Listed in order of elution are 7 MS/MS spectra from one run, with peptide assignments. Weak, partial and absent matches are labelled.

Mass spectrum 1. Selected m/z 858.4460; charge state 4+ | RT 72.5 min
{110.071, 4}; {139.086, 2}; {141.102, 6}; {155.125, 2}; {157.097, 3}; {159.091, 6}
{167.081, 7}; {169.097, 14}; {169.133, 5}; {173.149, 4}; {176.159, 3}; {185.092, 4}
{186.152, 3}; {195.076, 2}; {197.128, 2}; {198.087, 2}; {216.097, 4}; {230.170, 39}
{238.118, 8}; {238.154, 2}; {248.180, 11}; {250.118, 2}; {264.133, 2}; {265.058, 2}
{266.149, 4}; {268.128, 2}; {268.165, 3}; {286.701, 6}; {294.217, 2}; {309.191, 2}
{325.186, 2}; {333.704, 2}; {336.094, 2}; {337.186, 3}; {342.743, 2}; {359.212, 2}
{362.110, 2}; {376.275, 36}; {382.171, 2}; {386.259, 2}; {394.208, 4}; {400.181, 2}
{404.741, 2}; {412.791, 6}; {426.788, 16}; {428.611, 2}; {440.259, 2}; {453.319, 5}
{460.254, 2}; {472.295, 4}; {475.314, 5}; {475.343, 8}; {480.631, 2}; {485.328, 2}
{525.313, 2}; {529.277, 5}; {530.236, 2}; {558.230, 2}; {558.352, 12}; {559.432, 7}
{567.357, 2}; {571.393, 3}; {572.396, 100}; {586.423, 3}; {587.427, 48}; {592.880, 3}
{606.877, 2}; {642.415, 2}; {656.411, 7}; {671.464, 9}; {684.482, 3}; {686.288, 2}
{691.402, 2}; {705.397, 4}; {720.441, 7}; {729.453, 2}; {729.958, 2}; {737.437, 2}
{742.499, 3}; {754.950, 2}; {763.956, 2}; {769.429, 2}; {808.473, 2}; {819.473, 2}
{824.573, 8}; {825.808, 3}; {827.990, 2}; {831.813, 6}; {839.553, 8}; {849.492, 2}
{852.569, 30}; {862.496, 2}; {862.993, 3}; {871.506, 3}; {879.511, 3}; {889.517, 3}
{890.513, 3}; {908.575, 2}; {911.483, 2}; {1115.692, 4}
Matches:
1. (+229.16)-K(+229.16)PPAPPS(+79.97)PVQSQSPSTNWS(+79.97)PAVPVK(+229.16) - weak, 55%
2. (+229.16)-K(+229.16)PPAPPS(+79.97)PVQSQS(+79.97)PSTNWSPAVPVK(+229.16) - very weak, 30%
3. (+229.16)-K(+229.16)PPAPPS(+79.97)PVQSQSPST(+79.97)NWSPAVPVK(+229.16) - very weak, 5%
4. (+229.16)-K(+229.16)PPAPPS(+79.97)PVQSQSPS(+79.97)TNWSPAVPVK(+229.16) - very weak, 5%
The doubt is over which residue is modified.
Marked peaks under the best match:
376.275,y1 +K(+229.16)
475.343,y2 +V
572.396,y3 +P
286.701,y3^2+
671.464,y4 +V
742.499,y5 +A
839.553,y6 +P
587.427,b1 +(+229.16)-K(+229.16)
294.217,b1^2+
684.482,b2 +P
342.743,b2^2+
852.569,b4 +PA
426.788,b4^2+
475.314,b5^2+ +P
705.397,b9^2+
769.429,b10^2+ +Q
908.575,y7-98
1115.692,b7-98
558.352,b7-98^2+
606.877,b8-98^2+
656.411,b9-98^2+
720.441,b10-98^2+
763.956,b11-98^2+
827.990,b12-98^2+
871.506,b13-98^2+
911.483,b13-18^2+
559.432,a1
824.573,a4
141.102,int(PA-28)
157.097,int(SP-28)
167.081,int(SP-18)
169.097,int(PA)
169.133,int(PV-28)
185.092,int(SP)
197.128,int(PV)
198.087,int(QS-18)
216.097,int(QS)
265.058,int(PS(+79.97))
266.149,int(PPA)
268.165,int(PAV)
325.186,int(PVQ)
336.094,int(S(+79.97)PA)
362.110,int(PPS(+79.97))
400.181,int(SQSP)
460.254,int(PPAPP)
558.230,int(PPS(+79.97)PV)
686.288,int(PPS(+79.97)PVQ)
159.091,imm W
230.170,tag ion

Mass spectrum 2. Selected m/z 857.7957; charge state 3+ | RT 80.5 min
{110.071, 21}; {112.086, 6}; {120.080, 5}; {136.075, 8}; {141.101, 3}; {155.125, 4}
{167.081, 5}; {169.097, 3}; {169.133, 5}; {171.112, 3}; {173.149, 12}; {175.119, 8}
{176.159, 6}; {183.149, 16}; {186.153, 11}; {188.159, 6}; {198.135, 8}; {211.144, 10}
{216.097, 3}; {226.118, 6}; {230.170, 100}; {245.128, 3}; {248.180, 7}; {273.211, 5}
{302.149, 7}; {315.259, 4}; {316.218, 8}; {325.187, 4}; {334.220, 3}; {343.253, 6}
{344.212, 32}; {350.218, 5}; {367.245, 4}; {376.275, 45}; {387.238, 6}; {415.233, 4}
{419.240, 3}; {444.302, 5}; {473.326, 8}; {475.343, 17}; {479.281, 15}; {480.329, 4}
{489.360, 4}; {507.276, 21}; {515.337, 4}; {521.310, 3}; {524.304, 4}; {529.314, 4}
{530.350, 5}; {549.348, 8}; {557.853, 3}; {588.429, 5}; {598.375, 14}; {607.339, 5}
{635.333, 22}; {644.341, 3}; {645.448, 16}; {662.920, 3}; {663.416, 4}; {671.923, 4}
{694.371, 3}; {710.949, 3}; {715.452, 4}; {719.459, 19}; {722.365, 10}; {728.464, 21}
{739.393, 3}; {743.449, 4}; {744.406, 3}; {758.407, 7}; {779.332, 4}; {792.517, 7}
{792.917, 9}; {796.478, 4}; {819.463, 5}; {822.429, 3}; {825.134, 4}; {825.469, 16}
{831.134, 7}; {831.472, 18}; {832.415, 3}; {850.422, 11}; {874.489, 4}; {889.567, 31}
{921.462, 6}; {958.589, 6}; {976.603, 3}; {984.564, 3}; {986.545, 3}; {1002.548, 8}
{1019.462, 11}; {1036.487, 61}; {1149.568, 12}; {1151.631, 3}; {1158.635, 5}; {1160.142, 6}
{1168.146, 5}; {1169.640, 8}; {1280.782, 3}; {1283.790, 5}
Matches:
1. (+229.16)-NYQSQADIPIRS(+79.97)PFGIVK(+229.16) - very strong, 99%
Marked peaks:
376.275,y1 +K(+229.16)
475.343,y2 +V
588.429,y3 +I
645.448,y4 +G
792.517,y5 +F
889.567,y6 +P
344.212,b1 +(+229.16)-N
507.276,b2 +Y
635.333,b3 +Q
722.365,b4 +S
850.422,b5 +Q
921.462,b6 +A
1036.487,b7 +D
1149.568,b8 +I
758.407,b11^2+ +PIR
958.589,y7-98
557.853,y8-98^2+
662.920,y10-98^2+
719.459,y11-98^2+
832.415,b5-18
1019.462,b7-17
792.917,b12-98^2+
316.218,a1
479.281,a2
607.339,a3
694.371,a4
822.429,a5
825.134,parent-98^3+
171.112,int(GI)
183.149,int(IP-28)
211.144,int(IP)
216.097,int(QS)
245.128,int(PF)
302.149,int(PFG)
367.245,int(PIR)
415.233,int(PFGI)
480.329,int(IPIR)
112.086,imm R-17
120.080,imm F
136.075,imm Y
230.170,tag ion

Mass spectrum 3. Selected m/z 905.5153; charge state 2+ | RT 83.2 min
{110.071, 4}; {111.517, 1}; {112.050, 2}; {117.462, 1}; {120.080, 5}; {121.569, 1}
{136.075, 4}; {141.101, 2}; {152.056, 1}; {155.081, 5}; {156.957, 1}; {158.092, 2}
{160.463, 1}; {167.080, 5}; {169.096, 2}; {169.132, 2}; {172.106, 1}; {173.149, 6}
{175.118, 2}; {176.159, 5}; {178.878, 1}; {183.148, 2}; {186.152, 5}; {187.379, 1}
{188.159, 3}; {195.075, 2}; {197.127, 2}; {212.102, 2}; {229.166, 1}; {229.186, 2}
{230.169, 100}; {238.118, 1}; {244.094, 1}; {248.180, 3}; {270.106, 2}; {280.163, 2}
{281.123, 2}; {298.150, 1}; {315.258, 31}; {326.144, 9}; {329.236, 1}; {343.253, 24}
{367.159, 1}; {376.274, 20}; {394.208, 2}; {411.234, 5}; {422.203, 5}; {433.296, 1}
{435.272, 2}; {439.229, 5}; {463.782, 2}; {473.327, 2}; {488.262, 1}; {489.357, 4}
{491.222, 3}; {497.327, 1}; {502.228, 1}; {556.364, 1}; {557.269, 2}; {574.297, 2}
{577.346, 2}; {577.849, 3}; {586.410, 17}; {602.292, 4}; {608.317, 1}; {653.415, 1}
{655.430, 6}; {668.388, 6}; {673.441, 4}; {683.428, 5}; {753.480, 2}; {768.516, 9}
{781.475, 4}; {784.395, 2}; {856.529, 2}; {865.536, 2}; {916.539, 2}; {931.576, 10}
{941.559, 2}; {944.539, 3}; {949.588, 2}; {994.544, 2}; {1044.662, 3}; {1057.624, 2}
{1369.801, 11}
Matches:
1. (+229.16)-IPGGNIYIS(+79.97)PLK(+229.16) - very strong, 99%
Marked peaks:
376.274,y1 +K(+229.16)
489.357,y2 +L
586.410,y3 +P
343.253,b1 +(+229.16)-I
497.327,b3 +PG
668.388,b5 +GN
781.475,b6 +I
944.539,b7 +Y
1057.624,b8 +I
655.430,y4-98
768.516,y5-98
931.576,y6-98
1044.662,y7-98
1369.801,y11-98
315.258,a1
753.480,a6
916.539,a7
856.529,parent-98^2+
212.102,int(PGG)
326.144,int(PGGN)
439.229,int(PGGNI)
491.222,int(IS(+79.97)PL)
602.292,int(PGGNIY)
136.075,imm Y
230.169,tag ion

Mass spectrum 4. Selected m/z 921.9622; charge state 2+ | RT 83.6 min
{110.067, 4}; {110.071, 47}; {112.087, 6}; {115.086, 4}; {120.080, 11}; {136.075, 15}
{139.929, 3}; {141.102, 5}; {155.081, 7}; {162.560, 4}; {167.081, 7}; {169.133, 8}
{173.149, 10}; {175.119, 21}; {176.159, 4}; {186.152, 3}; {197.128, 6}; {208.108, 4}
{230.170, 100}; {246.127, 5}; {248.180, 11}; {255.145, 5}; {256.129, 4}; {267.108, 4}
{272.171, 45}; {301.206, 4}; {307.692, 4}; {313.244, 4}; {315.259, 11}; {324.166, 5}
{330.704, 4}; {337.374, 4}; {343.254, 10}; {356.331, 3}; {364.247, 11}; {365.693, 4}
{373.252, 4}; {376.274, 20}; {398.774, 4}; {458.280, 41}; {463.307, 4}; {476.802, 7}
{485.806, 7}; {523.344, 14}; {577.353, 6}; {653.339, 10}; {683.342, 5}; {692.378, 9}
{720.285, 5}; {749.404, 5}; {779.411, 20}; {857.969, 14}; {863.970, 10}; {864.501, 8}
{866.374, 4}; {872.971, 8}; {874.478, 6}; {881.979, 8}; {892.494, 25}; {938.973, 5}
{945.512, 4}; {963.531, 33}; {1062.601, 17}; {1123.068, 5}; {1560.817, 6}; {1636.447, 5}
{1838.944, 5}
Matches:
1. (+229.16)-IDFSSIAVPGTSS(+79.97)PR - strong, 90%
2. (+229.16)-IDFSSIAVPGTS(+79.97)SPR - very weak, 5%
3. (+229.16)-IDFSSIAVPGT(+79.97)SSPR - very weak, 5%
The doubt is over which residue is modified.
Marked peaks under the best match:
175.119,y1 +R
272.171,y2 +P
343.254,b1 +(+229.16)-I
458.280,b2 +D
692.378,b4 +FS
779.411,b5 +S
892.494,b6 +I
963.531,b7 +A
1062.601,b8 +V
255.145,y2-17
683.342,y7-98
874.478,b6-18
945.512,b7-18
315.259,a1
577.353,a3
864.501,a6
872.971,parent-98^2+
256.129,int(PGT)
112.087,imm R-17
120.080,imm F
230.170,tag ion

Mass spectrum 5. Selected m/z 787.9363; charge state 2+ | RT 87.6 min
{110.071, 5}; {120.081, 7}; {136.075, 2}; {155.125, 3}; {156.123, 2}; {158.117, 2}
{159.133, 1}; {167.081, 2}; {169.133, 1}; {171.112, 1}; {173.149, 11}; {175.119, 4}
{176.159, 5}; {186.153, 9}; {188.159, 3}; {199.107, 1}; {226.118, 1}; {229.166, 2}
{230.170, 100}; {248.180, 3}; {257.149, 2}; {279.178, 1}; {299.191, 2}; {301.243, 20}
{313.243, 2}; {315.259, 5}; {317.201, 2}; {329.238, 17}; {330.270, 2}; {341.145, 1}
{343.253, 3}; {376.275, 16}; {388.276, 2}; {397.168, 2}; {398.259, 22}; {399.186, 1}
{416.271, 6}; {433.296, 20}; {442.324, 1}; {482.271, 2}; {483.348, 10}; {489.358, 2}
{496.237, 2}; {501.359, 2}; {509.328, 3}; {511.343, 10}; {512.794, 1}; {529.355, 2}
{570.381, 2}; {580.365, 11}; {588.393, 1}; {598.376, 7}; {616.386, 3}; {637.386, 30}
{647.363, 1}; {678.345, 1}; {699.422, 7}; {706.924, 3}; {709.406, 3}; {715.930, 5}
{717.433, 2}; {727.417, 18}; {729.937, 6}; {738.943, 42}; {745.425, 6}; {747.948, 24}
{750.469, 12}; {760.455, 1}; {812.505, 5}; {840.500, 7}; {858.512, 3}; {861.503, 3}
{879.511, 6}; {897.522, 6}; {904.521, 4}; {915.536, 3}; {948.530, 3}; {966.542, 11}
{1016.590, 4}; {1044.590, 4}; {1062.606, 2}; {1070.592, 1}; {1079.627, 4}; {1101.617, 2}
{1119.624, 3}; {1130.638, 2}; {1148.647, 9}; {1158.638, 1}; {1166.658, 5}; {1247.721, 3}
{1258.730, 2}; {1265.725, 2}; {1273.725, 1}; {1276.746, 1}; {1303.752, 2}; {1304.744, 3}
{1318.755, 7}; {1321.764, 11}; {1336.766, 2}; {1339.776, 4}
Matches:
1. (+229.16)-VS(+79.97)LSEIGFGK(+229.16) - very strong, 99%
Marked peaks:
376.275,y1 +K(+229.16)
433.296,y2 +G
580.365,y3 +F
637.386,y4 +G
750.469,y5 +I
879.511,y6 +E
966.542,y7 +S
1079.627,y8 +L
329.238,b1 +(+229.16)-V
496.237,b2 +S(+79.97)
416.271,y2-17
861.503,y6-18
948.530,y7-18
1062.606,y8-17
1148.647,y9-98
398.259,b2-98
511.343,b3-98
598.376,b4-98
678.345,b4-18
727.417,b5-98
840.500,b6-98
897.522,b7-98
1044.590,b8-98
1101.617,b9-98
301.243,a1
738.943,parent-98^2+
171.112,int(IG)
120.081,imm F
230.170,tag ion

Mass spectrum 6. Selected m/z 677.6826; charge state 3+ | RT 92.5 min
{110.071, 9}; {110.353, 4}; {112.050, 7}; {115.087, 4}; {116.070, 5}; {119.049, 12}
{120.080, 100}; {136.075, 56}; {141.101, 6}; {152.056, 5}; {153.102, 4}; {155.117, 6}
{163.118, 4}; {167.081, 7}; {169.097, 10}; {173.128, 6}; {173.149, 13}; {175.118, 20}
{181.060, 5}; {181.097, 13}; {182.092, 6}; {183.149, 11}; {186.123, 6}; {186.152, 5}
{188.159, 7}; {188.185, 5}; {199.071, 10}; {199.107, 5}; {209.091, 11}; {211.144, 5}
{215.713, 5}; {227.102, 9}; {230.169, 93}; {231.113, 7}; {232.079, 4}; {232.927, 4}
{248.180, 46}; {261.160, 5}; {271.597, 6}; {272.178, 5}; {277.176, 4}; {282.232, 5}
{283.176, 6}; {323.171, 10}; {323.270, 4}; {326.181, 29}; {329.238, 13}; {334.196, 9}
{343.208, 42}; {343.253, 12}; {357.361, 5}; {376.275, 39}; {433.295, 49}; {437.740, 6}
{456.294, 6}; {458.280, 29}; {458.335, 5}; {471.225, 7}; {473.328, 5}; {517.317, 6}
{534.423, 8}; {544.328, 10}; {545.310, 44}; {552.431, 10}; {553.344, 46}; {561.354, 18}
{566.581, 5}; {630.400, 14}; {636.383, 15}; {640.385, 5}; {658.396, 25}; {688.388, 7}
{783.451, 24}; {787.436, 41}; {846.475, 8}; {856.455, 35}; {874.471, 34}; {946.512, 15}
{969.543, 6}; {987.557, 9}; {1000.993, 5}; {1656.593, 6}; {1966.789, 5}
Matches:
1. (+229.16)-VESLESLYFT(+79.97)PIPAR - very strong, 99%
Marked peaks:
175.118,y1 +R
343.208,y3 +PA
456.294,y4 +I
553.344,y5 +P
277.176,y5^2+
329.238,b1 +(+229.16)-V
458.280,b2 +E
545.310,b3 +S
658.396,b4 +L
787.436,b5 +E
874.471,b6 +S
987.557,b7 +L
326.181,y3-17
636.383,y6-98
783.451,y7-98
946.512,y8-98
640.385,b4-18
856.455,b6-18
969.543,b7-18
517.317,a3
630.400,a4
846.475,a6
141.101,int(PA-28)
169.097,int(PA)
183.149,int(PI-28)
211.144,int(PI)
120.080,imm F
136.075,imm Y
230.169,tag ion

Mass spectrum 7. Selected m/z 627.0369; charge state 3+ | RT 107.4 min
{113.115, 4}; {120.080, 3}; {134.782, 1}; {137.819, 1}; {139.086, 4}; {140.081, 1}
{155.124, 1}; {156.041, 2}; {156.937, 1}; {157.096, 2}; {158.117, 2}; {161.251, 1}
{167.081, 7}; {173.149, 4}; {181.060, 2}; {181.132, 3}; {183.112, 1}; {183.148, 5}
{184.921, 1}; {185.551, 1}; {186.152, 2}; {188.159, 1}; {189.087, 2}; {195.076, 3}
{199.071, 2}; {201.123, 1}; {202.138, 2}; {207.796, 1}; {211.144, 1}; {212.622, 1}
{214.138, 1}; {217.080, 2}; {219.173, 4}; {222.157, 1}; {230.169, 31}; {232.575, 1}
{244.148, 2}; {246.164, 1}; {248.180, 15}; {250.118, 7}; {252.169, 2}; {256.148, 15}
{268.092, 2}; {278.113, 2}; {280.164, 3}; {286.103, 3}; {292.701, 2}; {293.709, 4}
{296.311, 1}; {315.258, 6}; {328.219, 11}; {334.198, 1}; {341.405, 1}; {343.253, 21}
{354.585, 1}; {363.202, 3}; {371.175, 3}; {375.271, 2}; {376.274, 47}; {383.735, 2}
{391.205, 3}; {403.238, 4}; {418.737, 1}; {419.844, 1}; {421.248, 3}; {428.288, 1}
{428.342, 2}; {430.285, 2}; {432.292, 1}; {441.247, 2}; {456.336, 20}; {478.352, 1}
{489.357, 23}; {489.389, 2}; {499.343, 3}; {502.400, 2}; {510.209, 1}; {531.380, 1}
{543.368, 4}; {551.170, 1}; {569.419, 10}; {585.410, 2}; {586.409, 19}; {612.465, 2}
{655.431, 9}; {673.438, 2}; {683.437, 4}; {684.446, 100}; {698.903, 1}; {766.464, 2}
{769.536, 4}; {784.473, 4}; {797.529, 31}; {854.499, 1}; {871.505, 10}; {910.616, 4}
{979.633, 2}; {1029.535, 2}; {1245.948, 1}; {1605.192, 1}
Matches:
1. (+229.16)-IILDLISES(+79.97)PIK(+229.16) - strong, 90%
2. (+229.16)-IILDLIS(+79.97)ESPIK(+229.16) - very weak, 10%
The doubt is over which residue is modified.
Marked peaks under the best match:
376.274,y1 +K(+229.16)
489.357,y2 +I
586.409,y3 +P
293.709,y3^2+
343.253,b1 +(+229.16)-I
456.336,b2 +I
569.419,b3 +L
684.446,b4 +D
797.529,b5 +L
910.616,b6 +I
655.431,y4-98
328.219,y4-98^2+
784.473,y5-98
871.505,y6-98
979.633,b7-18
315.258,a1
428.342,a2
769.536,a5
183.112,int(IS-18)
183.148,int(PI-28)
189.087,int(SE-28)
199.071,int(SE-18)
201.123,int(IS)
211.144,int(PI)
217.080,int(SE)
230.169,tag ion

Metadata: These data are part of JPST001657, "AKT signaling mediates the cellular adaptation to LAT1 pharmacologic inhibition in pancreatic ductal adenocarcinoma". The sample is from Homo sapiens. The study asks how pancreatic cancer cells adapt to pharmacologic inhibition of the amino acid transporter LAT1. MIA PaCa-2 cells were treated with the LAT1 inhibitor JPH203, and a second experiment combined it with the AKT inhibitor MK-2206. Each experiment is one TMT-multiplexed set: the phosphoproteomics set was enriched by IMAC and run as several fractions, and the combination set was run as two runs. The digest was prepared with trypsin. For these measurements the instrument was Q Exactive.